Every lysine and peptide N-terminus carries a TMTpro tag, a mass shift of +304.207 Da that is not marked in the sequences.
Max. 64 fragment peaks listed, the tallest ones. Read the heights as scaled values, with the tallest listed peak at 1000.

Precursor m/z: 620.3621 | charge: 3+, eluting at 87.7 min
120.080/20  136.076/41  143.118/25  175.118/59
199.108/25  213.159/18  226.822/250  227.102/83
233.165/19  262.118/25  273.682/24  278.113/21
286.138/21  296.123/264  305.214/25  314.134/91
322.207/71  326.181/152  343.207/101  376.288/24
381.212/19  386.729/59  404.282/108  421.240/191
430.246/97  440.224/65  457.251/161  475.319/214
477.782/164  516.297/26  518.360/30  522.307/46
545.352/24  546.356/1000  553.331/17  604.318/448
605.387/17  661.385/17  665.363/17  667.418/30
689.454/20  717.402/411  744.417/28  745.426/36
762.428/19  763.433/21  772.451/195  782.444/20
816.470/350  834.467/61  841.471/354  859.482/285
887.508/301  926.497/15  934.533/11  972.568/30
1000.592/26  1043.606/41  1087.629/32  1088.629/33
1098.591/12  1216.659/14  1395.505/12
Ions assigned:
| m/z | ion |
|---|---|
| 175.118 | y1 +R |
| 343.207 | y3 +PA |
| 457.251 | y4 +N |
| 604.318 | y5 +F |
| 717.402 | y6 +L |
| 816.470 | y7 +V |
| 887.508 | y8 +A |
| 1000.592 | y9 +L |
| 1087.629 | y10 +S |
| 1216.659 | y11 +E |
| 404.282 | b1 +V |
| 475.319 | b2 +A |
| 546.356 | b3 +A |
| 772.451 | b5 +PE |
| 859.482 | b6 +S |
| 972.568 | b7 +L |
| 1043.606 | b8 +A |
| 326.181 | y3-NH3 |
| 440.224 | y4-NH3 |
| 841.471 | b6-H2O |
| 376.288 | a1 |
| 518.360 | a3 |
| 199.108 | internal PE-CO |
| 213.159 | internal VL |
| 227.102 | internal PE |
| 262.118 | internal FN |
| 296.123 | internal PES-H2O |
| 314.134 | internal PES |
| 120.080 | imm. F |
| 305.214 | intact tag |
| 1088.629 | y10 isotope |
Possible identities:
1) VAAPESLAVLFNPAR, confident, 99%
Chemical formula: C79[13C]7H140N20[15N]2O23; Precursor mass error: +0.4 ppm; Intensity explained: 77%; Bonds covered: 13 of 14

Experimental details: Digested with trypsin. Measured on Orbitrap Fusion Lumos.